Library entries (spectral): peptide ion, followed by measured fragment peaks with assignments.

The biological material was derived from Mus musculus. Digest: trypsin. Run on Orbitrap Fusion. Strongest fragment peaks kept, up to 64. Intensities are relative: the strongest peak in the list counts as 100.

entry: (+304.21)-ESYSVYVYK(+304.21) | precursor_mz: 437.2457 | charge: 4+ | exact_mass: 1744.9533
  119.049 11
  136.076 100 [imm Y]
  140.626 1
  152.184 1
  159.113 5 [internal SV-CO]
  169.712 1
  185.224 1
  187.108 4 [internal SV]
  194.169 1
  199.850 1
  203.127 1
  223.108 3
  225.481 1
  230.171 3
  232.177 2
  235.145 7 [internal VY-CO]
  242.009 1
  263.140 3 [internal VY]
  283.384 1
  299.139 1
  305.216 9 [tag ion]
  307.696 2 [y2²⁺]
  309.604 1
  320.126 2
  332.162 2 [internal YSV-H2O]
  350.172 2 [internal YSV]
  381.268 4
  396.752 1
  402.961 1
  406.263 4 [a1]
  412.728 3
  434.259 16 [b1]
  450.318 2
  451.322 31 [y1]
  493.296 2 [a2]
  503.280 5 [b2-H2O]
  521.291 13 [b2]
  614.385 10 [y2]
  656.362 4 [a3]
  670.668 1
  684.354 5 [b3]
  713.453 2 [y3]
  735.366 2
  743.388 2 [a4]
  753.377 13 [b4-H2O]
  771.388 12 [b4]
  842.458 3 [a5]
  852.443 5 [b5-H2O]
  870.456 4 [b5]
  1043.904 2
  1514.066 1
  1561.550 1
//
Reliability: firm

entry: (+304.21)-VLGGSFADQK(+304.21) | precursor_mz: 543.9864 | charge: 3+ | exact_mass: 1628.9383
  116.119 2
  120.081 100 [imm F]
  121.481 3
  136.076 13
  138.992 3
  140.878 3
  140.882 3
  144.036 4
  165.291 3
  165.335 3
  171.342 3
  181.545 14
  192.372 4
  198.631 4
  203.486 4
  207.114 7
  208.502 4
  208.607 3
  230.171 7
  232.178 9
  249.536 4
  281.189 8
  287.698 4
  305.215 23 [tag ion]
  307.221 4
  334.140 5 [internal FAD]
  350.720 7
  376.289 16 [a1]
  388.289 7
  389.600 4
  404.284 49 [b1]
  410.258 6
  434.258 4
  451.322 61 [y1]
  470.371 4
  504.211 5
  517.369 27 [b2]
  518.282 5
  527.702 4
  531.383 6
  552.367 6
  562.354 16 [y2-NH3]
  574.390 12 [b3]
  579.380 15 [y2]
  631.412 31 [b4]
  660.427 7
  661.430 12
  690.449 21 [a5]
  694.407 14 [y3]
  700.434 50 [b5-H2O]
  718.444 49 [b5]
  732.469 8
  757.621 5
  765.444 6 [y4]
  767.429 6
  803.501 6
  837.515 7 [a6]
  865.512 12 [b6]
  1533.221 5
//
Reliability: firm

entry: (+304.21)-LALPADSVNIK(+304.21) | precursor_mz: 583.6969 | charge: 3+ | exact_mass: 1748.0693
  141.102 6 [internal PA-CO]
  155.231 1
  159.113 3 [internal SV-CO]
  169.097 8 [internal PA]
  185.056 2 [internal DS-H2O]
  187.108 2 [internal SV]
  188.226 1
  188.898 2
  200.140 5 [internal NI-CO]
  203.066 1 [internal DS]
  212.140 3
  214.119 3 [internal VN]
  228.134 2 [internal NI]
  230.171 3
  256.130 2
  269.679 2
  284.125 25 [internal PAD]
  304.211 2
  305.215 7 [tag ion]
  322.701 2
  326.135 2
  350.242 3
  353.146 17
  368.182 2
  371.157 8 [internal PADS]
  388.227 2
  388.289 3
  390.304 2 [a1]
  418.300 18 [b1]
  424.220 4
  430.828 2
  432.914 2
  442.230 2
  451.321 38 [y1]
  461.307 2
  461.341 2 [a2]
  488.334 4
  489.337 51 [b2]
  564.405 12 [y2]
  566.030 2
  574.390 4
  574.426 8 [a3]
  601.420 6
  602.421 100 [b3]
  661.423 5 [y3-NH3]
  678.448 17 [y3]
  689.419 2
  742.516 2 [a5]
  749.869 2
  770.512 5 [b5]
  780.951 2
  885.538 8 [b6]
  916.528 2
  954.560 12 [b7-H2O]
  972.570 8 [b7]
  1028.554 2
  1047.279 2
  1074.797 2
  1121.744 2
  1146.554 2
  1213.874 2
  1422.527 2
  1539.280 2
  1682.680 2
//
Reliability: firm